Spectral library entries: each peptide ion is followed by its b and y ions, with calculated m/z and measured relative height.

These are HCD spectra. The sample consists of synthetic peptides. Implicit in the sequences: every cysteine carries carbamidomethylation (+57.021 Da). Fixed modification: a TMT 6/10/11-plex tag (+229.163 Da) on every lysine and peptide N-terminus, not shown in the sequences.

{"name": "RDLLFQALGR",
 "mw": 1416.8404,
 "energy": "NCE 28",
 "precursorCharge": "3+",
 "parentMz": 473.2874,
 "data": [[175.119,0.24,"y1"],[193.639,0.05,"b1^2"],[208.634,0.02,"y4^2"],[232.140,0.12,"y2"],[251.153,1.00,"b2^2"],[272.664,0.05,"y5^2"],[307.695,0.19,"b3^2"],[345.224,0.22,"y3"],[346.198,0.12,"y6^2"],[364.237,0.31,"b4^2"],[416.262,0.62,"y4"],[437.771,0.44,"b5^2"],[459.282,0.22,"y8^2"],[501.298,0.04,"b2"],[501.800,0.62,"b6^2"],[537.319,0.50,"b7^2"],[544.320,0.48,"y5"],[593.861,0.27,"b8^2"],[622.372,0.31,"b9^2"],[691.389,0.28,"y6"],[727.466,0.05,"b4"],[804.473,0.06,"y7"],[874.535,0.03,"b5"],[917.557,0.15,"y8"]]}

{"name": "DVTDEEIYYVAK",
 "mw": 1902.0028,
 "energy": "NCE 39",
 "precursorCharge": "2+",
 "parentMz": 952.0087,
 "data": [[345.197,1.00,"b1"],[376.276,0.57,"y1"],[444.266,0.32,"b2"],[447.313,0.59,"y2"],[545.313,0.14,"b3"],[546.381,0.25,"y3"],[660.340,0.59,"b4"],[709.445,0.19,"y4"],[789.383,0.26,"b5"],[872.508,0.15,"y5"],[918.425,0.62,"b6"],[985.592,0.05,"y6"],[1031.509,0.31,"b7"],[1114.635,0.02,"y7"],[1194.573,0.19,"b8"],[1243.677,0.04,"y8"],[1357.636,0.07,"b9"],[1456.704,0.03,"b10"],[1459.752,0.02,"y10"]]}

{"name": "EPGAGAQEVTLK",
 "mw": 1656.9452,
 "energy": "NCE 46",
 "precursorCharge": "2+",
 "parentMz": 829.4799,
 "data": [[359.213,1.00,"b1"],[376.276,0.58,"y1"],[456.266,0.10,"b2"],[489.360,0.24,"y2"],[513.287,0.18,"b3"],[584.324,0.13,"b4"],[590.407,0.28,"y3"],[641.346,0.23,"b5"],[689.476,0.11,"y4"],[712.383,0.13,"b6"],[818.518,0.05,"y5"],[840.441,0.10,"b7"],[946.577,0.02,"y6"],[969.484,0.08,"b8"],[1068.552,0.01,"b9"],[1074.636,0.01,"y8"],[1299.747,0.01,"y11"]]}

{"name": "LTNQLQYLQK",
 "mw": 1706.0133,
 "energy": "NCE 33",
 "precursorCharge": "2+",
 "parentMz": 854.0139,
 "data": [[343.254,0.71,"b1"],[376.276,1.00,"y1"],[444.302,0.32,"b2"],[504.334,0.62,"y2"],[558.345,0.29,"b3"],[617.418,0.59,"y3"],[686.403,0.81,"b4"],[780.482,0.65,"y4"],[799.488,0.51,"b5"],[908.540,0.50,"y5"],[927.546,0.53,"b6"],[1021.624,0.29,"y6"],[1090.609,0.52,"b7"],[1149.683,0.21,"y7"],[1203.693,0.32,"b8"],[1263.726,0.24,"y8"],[1331.752,0.27,"b9"],[1364.774,0.45,"y9"]]}

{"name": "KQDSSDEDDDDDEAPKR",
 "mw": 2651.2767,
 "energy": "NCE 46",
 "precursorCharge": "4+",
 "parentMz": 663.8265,
 "data": [[175.119,0.55,"y1"],[294.218,0.11,"b1^2"],[315.218,0.18,"y3^2"],[350.737,0.48,"y4^2"],[358.247,0.06,"b2^2"],[415.258,0.69,"y5^2"],[415.760,1.00,"b3^2"],[459.276,0.08,"b4^2"],[472.772,0.29,"y6^2"],[502.792,0.06,"b5^2"],[530.285,0.17,"y7^2"],[560.306,0.66,"b6^2"],[587.428,0.13,"b1"],[587.799,0.09,"y8^2"],[624.827,0.17,"b7^2"],[629.430,0.11,"y3"],[645.312,0.09,"y9^2"],[682.341,0.25,"b8^2"],[700.467,0.06,"y4"],[739.854,0.15,"b9^2"],[767.347,0.05,"y11^2"],[797.368,0.12,"b10^2"],[829.509,0.08,"y5"],[830.514,0.09,"b3"],[854.881,0.09,"b11^2"],[911.892,0.06,"y14^2"],[912.395,0.17,"b12^2"],[944.536,0.07,"y6"]]}

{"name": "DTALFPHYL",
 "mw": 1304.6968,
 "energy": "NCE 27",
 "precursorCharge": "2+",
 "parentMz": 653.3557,
 "data": [[295.165,0.06,"y2"],[345.197,0.01,"b1"],[432.224,0.06,"y3"],[506.277,1.00,"b7^2"],[517.282,0.03,"b3"],[529.277,0.24,"y4"],[587.808,0.45,"b8^2"],[630.366,0.18,"b4"],[676.345,0.02,"y5"],[777.434,0.43,"b5"],[874.487,0.02,"b6"],[1011.546,0.03,"b7"]]}

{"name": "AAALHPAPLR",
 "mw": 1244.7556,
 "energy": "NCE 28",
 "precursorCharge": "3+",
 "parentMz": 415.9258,
 "data": [[175.119,0.13,"y1"],[193.132,0.03,"y3^2"],[277.176,0.58,"y5^2"],[301.207,0.02,"b1"],[345.706,0.11,"y6^2"],[347.216,0.46,"b5^2"],[372.244,0.06,"b2"],[385.256,0.35,"y3"],[395.742,0.03,"b6^2"],[431.261,0.08,"b7^2"],[443.282,0.44,"b3"],[456.293,0.12,"y4"],[536.329,0.04,"b9^2"],[553.346,1.00,"y5"],[556.366,0.90,"b4"],[690.405,0.02,"y6"],[693.424,0.08,"b5"]]}